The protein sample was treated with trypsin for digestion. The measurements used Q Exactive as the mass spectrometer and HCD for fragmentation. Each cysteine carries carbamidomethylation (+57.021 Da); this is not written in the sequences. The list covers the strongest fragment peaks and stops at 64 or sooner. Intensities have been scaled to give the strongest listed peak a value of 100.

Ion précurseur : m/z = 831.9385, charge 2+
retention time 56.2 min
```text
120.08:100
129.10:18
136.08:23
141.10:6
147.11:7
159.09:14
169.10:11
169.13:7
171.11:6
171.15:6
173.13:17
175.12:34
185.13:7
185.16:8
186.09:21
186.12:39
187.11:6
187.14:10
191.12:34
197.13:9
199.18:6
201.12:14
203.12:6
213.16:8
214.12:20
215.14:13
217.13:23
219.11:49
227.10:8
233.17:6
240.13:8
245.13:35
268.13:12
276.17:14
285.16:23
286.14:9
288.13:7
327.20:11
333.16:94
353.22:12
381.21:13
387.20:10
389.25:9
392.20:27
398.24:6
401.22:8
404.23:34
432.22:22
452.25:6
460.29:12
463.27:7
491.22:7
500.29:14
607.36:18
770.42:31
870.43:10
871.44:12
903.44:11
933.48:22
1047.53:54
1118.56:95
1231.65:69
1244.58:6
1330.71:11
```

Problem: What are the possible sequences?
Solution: FANVLANYYFALTR (prob. 0.99)

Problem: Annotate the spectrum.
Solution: 120.08 -> Imm-F | 136.08 -> Imm-Y | 175.12 -> y1 | 185.13 -> internal-LA | 185.16 -> internal-VL-CO | 186.09 -> internal-AN | 186.12 -> internal-NV-CO | 187.14 -> internal-LT-CO | 191.12 -> a2 | 197.13 -> internal-LT-H2O | 213.16 -> internal-VL | 214.12 -> internal-NV | 215.14 -> internal-LT | 219.11 -> b2 | 276.17 -> y2 | 285.16 -> internal-ANV | 327.20 -> internal-NVL | 333.16 -> b3 | 389.25 -> y3 | 398.24 -> internal-ANVL | 404.23 -> a4 | 432.22 -> b4 | 460.29 -> y4 | 607.36 -> y5 | 770.42 -> y6 | 933.48 -> y7 | 1047.53 -> y8 | 1118.56 -> y9 | 1231.65 -> y10 | 1330.71 -> y11

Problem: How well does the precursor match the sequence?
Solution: We calculate m/z 831.9356, so the error is +3.5 ppm.

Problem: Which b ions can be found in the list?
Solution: b2, b3 and b4.

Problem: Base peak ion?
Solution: At m/z 120.08 the ion is Imm-F, which denotes the immonium ion of phenylalanine.